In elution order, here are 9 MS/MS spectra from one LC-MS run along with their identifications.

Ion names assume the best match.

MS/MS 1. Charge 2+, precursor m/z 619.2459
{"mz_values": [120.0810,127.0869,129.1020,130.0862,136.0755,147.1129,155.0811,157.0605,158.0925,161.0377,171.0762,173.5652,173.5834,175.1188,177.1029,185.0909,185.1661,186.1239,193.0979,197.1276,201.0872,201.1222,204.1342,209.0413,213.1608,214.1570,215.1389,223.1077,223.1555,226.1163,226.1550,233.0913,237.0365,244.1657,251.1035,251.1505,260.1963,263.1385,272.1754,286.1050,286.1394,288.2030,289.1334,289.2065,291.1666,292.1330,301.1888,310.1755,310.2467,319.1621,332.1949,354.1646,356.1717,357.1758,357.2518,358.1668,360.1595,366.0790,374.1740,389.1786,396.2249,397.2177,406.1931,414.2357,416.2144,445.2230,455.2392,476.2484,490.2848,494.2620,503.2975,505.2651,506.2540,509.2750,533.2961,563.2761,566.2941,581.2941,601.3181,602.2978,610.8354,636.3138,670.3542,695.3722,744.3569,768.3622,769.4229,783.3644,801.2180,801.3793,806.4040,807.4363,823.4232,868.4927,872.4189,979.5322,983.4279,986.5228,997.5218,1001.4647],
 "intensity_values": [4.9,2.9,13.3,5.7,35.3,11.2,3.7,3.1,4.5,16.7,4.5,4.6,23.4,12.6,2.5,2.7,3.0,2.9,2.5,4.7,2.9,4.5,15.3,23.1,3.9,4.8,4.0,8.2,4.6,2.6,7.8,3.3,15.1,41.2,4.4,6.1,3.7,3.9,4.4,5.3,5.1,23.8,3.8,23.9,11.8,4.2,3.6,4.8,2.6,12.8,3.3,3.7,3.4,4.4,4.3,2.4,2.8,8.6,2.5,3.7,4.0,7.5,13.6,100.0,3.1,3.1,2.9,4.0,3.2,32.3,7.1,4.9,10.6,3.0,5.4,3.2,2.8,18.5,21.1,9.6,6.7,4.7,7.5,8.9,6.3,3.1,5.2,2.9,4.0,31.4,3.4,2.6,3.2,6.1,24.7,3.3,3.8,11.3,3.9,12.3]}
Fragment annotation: 147.1129 [y1], 310.1755 [y2], 494.2620 [y4], 581.2941 [y5], 744.3569 [y6], 801.3793 [y7], 872.4189 [y8], 1001.4647 [y9], 237.0365 [b2], 366.0790 [b3], 129.1020 [y1-H2O], 130.0862 [y1-NH3], 476.2484 [y4-H2O], 783.3644 [y7-H2O], 209.0413 [a2], 136.0755 [immonium Y]
Candidates, best first:
- SC(+45.99)EAGYSPSYK | 99%
Cleavages seen: 8 of 10; Protein's organism: Mus musculus

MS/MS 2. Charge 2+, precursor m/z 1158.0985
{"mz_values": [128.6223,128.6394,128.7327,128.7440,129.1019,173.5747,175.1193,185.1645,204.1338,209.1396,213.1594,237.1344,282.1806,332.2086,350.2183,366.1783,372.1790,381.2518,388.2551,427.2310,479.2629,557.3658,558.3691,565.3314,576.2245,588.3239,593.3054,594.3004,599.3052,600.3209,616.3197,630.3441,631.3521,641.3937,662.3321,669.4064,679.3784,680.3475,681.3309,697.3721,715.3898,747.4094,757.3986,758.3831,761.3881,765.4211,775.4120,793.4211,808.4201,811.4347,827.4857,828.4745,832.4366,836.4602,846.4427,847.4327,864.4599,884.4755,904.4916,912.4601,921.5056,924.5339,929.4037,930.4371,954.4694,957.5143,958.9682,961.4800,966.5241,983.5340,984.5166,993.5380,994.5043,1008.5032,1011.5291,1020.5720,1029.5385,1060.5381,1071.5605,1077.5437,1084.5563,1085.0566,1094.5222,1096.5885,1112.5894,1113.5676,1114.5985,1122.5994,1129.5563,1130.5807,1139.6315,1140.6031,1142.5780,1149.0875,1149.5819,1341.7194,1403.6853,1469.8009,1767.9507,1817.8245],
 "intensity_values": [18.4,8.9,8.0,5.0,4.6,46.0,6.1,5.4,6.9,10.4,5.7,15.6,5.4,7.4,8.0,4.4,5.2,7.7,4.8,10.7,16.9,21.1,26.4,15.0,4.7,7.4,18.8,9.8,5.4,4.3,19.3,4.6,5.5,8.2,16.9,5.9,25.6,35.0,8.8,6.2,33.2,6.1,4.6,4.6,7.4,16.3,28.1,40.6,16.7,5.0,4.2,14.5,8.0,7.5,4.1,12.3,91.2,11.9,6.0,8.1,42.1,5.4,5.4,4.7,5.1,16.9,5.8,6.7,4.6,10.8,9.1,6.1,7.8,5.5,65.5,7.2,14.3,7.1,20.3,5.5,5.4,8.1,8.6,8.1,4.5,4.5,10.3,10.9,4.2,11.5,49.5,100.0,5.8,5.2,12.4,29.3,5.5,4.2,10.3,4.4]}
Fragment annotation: 204.1338 [y2], 388.2551 [y4], 761.3881 [y8], 832.4366 [y9], 961.4800 [y10], 1060.5381 [y11], 1341.7194 [y14], 1469.8009 [y15], 1767.9507 [y18], 884.4755 [y18²⁺], 958.9682 [y19²⁺], 1008.5032 [y20²⁺], 213.1594 [b2], 1142.5780 [b11], 1085.0566 [b22²⁺], 129.1019 [y1-H2O], 282.1806 [b3-H2O], 381.2518 [b4-H2O], 185.1645 [a2], 1149.0875 [p-H2O²⁺], 1149.5819 [p-NH3²⁺]
Candidates, best first:
- VLSVC(+45.99)PSNKPAIVEAGGMQALGK | 90%
Cleavages seen: 14 of 22; Protein's organism: Mus musculus

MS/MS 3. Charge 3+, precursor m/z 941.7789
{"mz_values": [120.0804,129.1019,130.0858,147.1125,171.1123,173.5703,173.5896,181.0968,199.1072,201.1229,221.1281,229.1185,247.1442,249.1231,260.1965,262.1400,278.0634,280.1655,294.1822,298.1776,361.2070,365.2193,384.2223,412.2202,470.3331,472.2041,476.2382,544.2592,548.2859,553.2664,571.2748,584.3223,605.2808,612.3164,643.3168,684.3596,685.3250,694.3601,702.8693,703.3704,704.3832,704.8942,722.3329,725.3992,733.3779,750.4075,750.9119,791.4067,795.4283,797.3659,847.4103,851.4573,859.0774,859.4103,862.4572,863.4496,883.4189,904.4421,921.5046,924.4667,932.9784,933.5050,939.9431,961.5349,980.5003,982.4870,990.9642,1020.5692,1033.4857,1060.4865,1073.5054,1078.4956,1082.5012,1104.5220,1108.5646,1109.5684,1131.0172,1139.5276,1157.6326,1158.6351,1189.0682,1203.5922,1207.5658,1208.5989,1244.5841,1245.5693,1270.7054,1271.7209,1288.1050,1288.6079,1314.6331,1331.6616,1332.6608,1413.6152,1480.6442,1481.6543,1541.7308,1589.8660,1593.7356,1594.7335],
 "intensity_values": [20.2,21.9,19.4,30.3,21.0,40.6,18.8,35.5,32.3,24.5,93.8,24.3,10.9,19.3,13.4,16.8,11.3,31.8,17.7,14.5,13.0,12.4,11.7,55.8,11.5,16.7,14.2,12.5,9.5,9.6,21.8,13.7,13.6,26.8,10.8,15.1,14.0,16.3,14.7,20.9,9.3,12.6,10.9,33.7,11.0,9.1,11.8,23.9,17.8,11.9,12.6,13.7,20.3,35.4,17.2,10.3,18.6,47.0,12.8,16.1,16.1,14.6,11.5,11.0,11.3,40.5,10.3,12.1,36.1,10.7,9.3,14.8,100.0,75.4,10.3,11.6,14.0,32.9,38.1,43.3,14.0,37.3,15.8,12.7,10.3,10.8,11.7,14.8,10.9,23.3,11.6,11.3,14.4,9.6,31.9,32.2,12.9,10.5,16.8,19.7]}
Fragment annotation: 147.1125 [y1], 262.1400 [y2], 361.2070 [y3], 476.2382 [y4], 605.2808 [y5], 733.3779 [y6], 847.4103 [y7], 904.4421 [y8], 1033.4857 [y9], 1104.5220 [y10], 1203.5922 [y11], 1331.6616 [y12], 1480.6442 [y13], 1593.7356 [y14], 797.3659 [y14²⁺], 939.9431 [y17²⁺], 1082.5012 [y20²⁺], 1139.5276 [y21²⁺], 1189.0682 [y22²⁺], 1288.1050 [y24²⁺], 859.0774 [y24³⁺], 249.1231 [b2], 129.1019 [y1-H2O], 130.0858 [y1-NH3], 544.2592 [y10-NH3²⁺], 1314.6331 [y12-NH3], 1073.5054 [y20-H2O²⁺], 1131.0172 [y21-NH3²⁺], 643.3168 [b6-NH3], 221.1281 [a2], 280.1655 [internal PTV-H2O], 298.1776 [internal PTV], 412.2202 [internal PTVN], 472.2041 [internal PSTGE], 571.2748 [internal PSTGEV], 120.0804 [immonium F], 859.4103 [y24³⁺ M+1], 1288.6079 [y24²⁺ M+1], 1332.6608 [y12 M+1], 1481.6543 [y13 M+1], 1594.7335 [y14 M+1]
Candidates, best first:
- TFPTVNPSTGEVIC(+45.99)QVAEGNKEDVDK | 99%
Cleavages seen: 19 of 25; Protein's organism: Mus musculus
Likely also present: VFVEHIHVLENSLAFK, 2+, precursor 941.51. Ions: 247.1442 [b2], 294.1822 [y2], 365.2193 [y3], 612.3164 [b5], 725.3992 [b6], 862.4572 [b7], 921.5046 [y8], 961.5349 [b8], 1157.6326 [y10]

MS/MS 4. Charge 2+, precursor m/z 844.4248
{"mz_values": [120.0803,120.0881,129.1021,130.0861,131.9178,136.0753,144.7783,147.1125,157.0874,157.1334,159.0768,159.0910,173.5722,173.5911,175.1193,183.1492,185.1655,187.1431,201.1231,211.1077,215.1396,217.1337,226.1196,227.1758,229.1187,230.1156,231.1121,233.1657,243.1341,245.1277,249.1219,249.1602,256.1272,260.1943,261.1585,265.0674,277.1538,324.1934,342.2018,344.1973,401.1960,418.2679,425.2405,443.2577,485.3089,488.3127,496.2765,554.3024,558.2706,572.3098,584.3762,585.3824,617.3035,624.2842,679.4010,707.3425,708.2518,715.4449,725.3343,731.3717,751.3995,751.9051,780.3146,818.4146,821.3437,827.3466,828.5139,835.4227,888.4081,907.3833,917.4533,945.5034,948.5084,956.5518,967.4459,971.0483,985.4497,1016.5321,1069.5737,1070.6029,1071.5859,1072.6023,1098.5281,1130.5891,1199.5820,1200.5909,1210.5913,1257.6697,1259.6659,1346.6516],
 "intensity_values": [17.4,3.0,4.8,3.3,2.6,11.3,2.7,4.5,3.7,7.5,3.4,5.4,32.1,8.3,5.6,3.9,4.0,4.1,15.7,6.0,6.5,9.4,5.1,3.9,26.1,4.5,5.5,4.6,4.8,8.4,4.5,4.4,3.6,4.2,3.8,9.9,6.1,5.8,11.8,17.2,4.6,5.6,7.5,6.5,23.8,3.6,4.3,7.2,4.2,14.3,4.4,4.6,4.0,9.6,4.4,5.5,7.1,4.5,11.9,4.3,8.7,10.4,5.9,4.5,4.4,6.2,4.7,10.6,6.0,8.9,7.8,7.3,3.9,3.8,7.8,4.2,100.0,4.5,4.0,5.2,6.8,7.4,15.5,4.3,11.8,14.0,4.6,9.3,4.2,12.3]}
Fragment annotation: 147.1125 [y1], 260.1943 [y2], 418.2679 [y4], 624.2842 [y6], 725.3343 [y7], 888.4081 [y8], 985.4497 [y9], 1098.5281 [y10], 1199.5820 [y11], 1346.6516 [y12], 229.1187 [b2], 342.2018 [b3], 129.1021 [y1-H2O], 130.0861 [y1-NH3], 967.4459 [y9-H2O], 211.1077 [b2-H2O], 324.1934 [b3-H2O], 572.3098 [b5-H2O], 945.5034 [b8-H2O], 201.1231 [a2], 835.4227 [p-H2O²⁺], 159.0768 [internal TG], 187.1431 [internal TI-CO], 215.1396 [internal TI], 231.1121 [internal FT-H2O], 233.1657 [internal IF-CO], 249.1219 [internal FT], 261.1585 [internal IF], 120.0803 [immonium F], 136.0753 [immonium Y], 1200.5909 [y11 M+1]
Candidates, best first:
- EVIFTIPYTGC(+45.99)GTIK | 99%
Cleavages seen: 11 of 14; Protein's organism: Mus musculus

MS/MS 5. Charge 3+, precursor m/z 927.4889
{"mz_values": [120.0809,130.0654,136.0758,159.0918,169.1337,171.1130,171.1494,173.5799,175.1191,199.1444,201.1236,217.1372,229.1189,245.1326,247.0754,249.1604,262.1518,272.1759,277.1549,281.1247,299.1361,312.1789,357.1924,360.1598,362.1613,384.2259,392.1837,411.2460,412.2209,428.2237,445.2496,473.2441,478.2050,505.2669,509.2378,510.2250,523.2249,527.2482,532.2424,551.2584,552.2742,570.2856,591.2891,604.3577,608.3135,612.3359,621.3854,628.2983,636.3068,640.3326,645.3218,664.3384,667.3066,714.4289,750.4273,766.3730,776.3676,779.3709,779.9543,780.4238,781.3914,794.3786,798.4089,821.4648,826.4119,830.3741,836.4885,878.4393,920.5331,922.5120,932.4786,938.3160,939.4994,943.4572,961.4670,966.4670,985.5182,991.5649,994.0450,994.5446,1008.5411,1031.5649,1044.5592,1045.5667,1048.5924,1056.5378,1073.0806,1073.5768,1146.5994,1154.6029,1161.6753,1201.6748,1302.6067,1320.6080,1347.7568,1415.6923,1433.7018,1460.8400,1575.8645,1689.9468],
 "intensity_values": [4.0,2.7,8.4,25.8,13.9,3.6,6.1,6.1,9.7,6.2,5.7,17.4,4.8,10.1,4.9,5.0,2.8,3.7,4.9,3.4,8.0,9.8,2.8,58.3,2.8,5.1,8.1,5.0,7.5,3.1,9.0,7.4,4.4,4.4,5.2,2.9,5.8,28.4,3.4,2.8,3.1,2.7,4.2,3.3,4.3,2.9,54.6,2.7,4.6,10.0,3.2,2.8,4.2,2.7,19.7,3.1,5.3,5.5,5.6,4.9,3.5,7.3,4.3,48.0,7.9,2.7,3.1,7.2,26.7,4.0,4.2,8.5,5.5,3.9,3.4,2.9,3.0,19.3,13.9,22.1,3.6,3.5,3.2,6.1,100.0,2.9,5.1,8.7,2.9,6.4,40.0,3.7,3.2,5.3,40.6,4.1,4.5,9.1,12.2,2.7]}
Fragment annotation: 175.1191 [y1], 312.1789 [y2], 411.2460 [y3], 621.3854 [y5], 750.4273 [y6], 821.4648 [y7], 920.5331 [y8], 991.5649 [y9], 1048.5924 [y10], 1161.6753 [y11], 1347.7568 [y12], 1460.8400 [y13], 1575.8645 [y14], 994.0450 [y18²⁺], 1044.5592 [y19²⁺], 1073.0806 [y20²⁺], 1154.6029 [y21²⁺], 245.1326 [b2], 360.1598 [b3], 473.2441 [b4], 636.3068 [b5], 794.3786 [b7], 1320.6080 [b12], 1433.7018 [b13], 604.3577 [y5-NH3], 1031.5649 [y10-NH3], 776.3676 [b7-H2O], 1302.6067 [b12-H2O], 1415.6923 [b13-H2O], 217.1372 [a2], 445.2496 [a4], 608.3135 [a5], 171.1130 [internal LG], 201.1236 [internal DL-CO], 229.1189 [internal DL], 247.0754 [internal MD], 249.1604 [internal LY-CO], 277.1549 [internal LY], 281.1247 [internal PSN-H2O], 299.1361 [internal PSN], 357.1924 [internal WLG], 392.1837 [internal DLY], 412.2209 [internal PSNI], 523.2249 [internal MDLY], 527.2482 [internal PSNID], 640.3326 [internal PSNIDI], 136.0758 [immonium Y], 159.0918 [immonium W], 994.5446 [y18²⁺ M+1], 1073.5768 [y20²⁺ M+1]
Candidates, best first:
- LMDLYGTPSNIDIWLGAVAEPLVHR | 99%
Cleavages seen: 19 of 24; Protein's organism: Mus musculus

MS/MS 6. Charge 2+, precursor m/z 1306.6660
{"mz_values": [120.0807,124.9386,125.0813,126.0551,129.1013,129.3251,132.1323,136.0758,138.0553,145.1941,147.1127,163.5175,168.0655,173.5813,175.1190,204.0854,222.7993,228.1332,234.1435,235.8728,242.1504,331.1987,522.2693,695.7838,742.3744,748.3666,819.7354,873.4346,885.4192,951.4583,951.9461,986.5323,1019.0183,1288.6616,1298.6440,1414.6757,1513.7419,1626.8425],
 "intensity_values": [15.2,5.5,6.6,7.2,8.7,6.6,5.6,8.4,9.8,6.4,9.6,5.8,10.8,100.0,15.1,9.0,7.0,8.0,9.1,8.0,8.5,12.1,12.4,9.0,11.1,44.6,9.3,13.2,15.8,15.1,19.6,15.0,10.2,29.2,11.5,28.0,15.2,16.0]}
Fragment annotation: 175.1190 [y1], 522.2693 [y4], 748.3666 [y6], 885.4192 [y7], 1414.6757 [y12], 1513.7419 [y13], 1626.8425 [y14], 873.4346 [b8], 986.5323 [b9], 136.0758 [immonium Y]
Candidates, best first:
- LGISLEEMLLVTEDALHPEPYSR | 90%
Cleavages seen: 8 of 22; Protein's organism: Mus musculus

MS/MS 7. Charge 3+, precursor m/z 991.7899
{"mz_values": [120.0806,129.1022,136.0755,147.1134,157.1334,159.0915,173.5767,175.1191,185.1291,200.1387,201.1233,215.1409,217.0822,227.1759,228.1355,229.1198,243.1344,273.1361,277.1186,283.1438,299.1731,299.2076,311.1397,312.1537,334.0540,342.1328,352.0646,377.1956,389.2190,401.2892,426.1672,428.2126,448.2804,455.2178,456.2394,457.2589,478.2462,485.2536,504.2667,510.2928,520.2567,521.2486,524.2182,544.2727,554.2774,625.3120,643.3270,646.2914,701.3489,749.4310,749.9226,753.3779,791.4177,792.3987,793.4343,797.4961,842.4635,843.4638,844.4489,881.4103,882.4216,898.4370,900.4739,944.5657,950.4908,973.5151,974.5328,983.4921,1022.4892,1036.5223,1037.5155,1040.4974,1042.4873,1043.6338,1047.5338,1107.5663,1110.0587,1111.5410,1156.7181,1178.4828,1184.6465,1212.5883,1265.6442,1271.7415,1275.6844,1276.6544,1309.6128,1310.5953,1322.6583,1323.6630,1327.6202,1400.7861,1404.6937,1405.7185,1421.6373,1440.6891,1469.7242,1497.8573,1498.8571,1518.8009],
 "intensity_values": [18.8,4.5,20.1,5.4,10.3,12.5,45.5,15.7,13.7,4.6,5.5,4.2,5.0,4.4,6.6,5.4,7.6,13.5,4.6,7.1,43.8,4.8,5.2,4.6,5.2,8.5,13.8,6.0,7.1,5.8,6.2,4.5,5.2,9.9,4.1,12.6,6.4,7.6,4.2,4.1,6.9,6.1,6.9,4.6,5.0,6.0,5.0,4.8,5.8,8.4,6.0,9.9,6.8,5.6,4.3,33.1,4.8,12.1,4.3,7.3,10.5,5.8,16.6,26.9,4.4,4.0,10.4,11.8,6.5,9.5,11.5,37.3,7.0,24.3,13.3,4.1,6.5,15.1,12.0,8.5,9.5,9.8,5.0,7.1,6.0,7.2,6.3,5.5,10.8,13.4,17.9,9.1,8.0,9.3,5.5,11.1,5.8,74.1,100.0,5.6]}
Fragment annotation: 175.1191 [y1], 377.1956 [y3], 478.2462 [y4], 625.3120 [y5], 753.3779 [y6], 882.4216 [y7], 1040.4974 [y9], 1111.5410 [y10], 1212.5883 [y11], 1327.6202 [y12], 1440.6891 [y13], 228.1355 [b2], 456.2394 [b4], 898.4370 [b8], 1178.4828 [b10], 1022.4892 [y9-H2O], 1309.6128 [y12-H2O], 1310.5953 [y12-NH3], 881.4103 [b8-NH3], 200.1387 [a2], 120.0806 [immonium F]
Candidates, best first:
- QVEVDAQQC(+45.99)MLEILDTAGTEQFTAMR | 98%
Cleavages seen: 15 of 25; Protein's organism: Mus musculus
Likely also present: YFDSFGDLSSASAIMGNAK, 2+, precursor 990.95. Ions: 147.1134 [y1], 311.1397 [b2], 389.2190 [y4], 426.1672 [b3], 520.2567 [y5], 791.4177 [y8], 1036.5223 [y11]

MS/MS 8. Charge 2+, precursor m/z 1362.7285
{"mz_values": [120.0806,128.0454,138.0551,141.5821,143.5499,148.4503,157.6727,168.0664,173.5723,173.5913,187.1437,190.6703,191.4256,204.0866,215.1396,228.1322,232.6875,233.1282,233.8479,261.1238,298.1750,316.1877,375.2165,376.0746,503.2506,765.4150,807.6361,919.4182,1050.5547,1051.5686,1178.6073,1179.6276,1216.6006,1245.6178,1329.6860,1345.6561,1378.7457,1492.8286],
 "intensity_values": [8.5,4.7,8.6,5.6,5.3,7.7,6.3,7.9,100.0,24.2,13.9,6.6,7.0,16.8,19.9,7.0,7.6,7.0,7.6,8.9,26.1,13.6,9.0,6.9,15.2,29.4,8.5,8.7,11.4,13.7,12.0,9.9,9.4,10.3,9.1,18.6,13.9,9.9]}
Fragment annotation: 375.2165 [y3], 765.4150 [y6], 1050.5547 [y8], 1178.6073 [y9], 1378.7457 [y11], 215.1396 [b2], 316.1877 [b3], 298.1750 [b3-H2O], 1216.6006 [b11-NH3], 1329.6860 [b12-NH3], 187.1437 [a2], 503.2506 [internal PYLE]
Candidates, best first:
- TITLPYLESQSLSIQWVYNILDK | 90%
Cleavages seen: 7 of 22; Protein's organism: Mus musculus

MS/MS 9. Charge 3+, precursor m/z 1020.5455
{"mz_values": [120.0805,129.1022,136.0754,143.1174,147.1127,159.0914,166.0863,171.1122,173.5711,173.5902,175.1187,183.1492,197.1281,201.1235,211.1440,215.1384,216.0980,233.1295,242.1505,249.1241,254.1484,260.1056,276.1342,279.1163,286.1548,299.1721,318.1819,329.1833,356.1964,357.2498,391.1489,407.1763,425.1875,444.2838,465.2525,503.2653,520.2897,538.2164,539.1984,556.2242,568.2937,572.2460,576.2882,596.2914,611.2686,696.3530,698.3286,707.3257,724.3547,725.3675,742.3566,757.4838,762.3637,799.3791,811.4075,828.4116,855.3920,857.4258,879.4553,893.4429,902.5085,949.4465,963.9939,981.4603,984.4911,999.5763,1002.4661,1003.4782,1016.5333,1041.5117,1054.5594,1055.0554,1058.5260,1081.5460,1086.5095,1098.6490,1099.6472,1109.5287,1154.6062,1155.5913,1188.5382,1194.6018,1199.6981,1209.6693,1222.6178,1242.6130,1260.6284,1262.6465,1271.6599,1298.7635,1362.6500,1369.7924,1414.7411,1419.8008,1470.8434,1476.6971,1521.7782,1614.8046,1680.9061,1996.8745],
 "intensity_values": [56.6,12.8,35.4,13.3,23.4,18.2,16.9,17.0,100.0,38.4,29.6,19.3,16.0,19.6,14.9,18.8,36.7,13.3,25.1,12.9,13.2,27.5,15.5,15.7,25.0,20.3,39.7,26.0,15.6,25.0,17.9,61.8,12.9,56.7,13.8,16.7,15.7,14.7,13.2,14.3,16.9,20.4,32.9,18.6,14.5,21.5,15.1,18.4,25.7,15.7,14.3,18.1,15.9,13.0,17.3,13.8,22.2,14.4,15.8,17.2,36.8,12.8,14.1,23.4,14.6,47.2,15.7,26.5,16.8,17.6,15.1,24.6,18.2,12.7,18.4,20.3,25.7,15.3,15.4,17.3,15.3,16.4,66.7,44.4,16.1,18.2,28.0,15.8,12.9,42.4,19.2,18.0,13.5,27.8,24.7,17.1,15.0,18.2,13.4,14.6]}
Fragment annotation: 147.1127 [y1], 357.2498 [y3], 444.2838 [y4], 757.4838 [y7], 999.5763 [y9], 1098.6490 [y10], 1199.6981 [y11], 1298.7635 [y12], 1369.7924 [y13], 1470.8434 [y14], 1362.6500 [b17], 1476.6971 [b19], 129.1022 [y1-H2O], 572.2460 [b7-H2O], 742.3566 [b9-H2O], 799.3791 [b10-H2O], 1003.4782 [b12-H2O], 1188.5382 [b15-H2O], 216.0980 [internal GTG], 329.1833 [internal QSL], 120.0805 [immonium F], 1099.6472 [y10 M+1]
Candidates, best first:
- GSMGTGVGLGGFGGAGVGGITAVTVNQSLLSPLK | 90%
Cleavages seen: 12 of 33; Protein's organism: Mus musculus

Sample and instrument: Source organism: Mus musculus. Conditions of this sample: material: lacrimal gland; strain: NOR/LtJ (NOD-derived); health: Sjögren's disease model (dry eye); time: 38 weeks of age; extract: urea lysate, S-Trap tryptic digest. Digestion was done with trypsin. Instrument: Orbitrap Fusion ETD; fragmentation: HCD.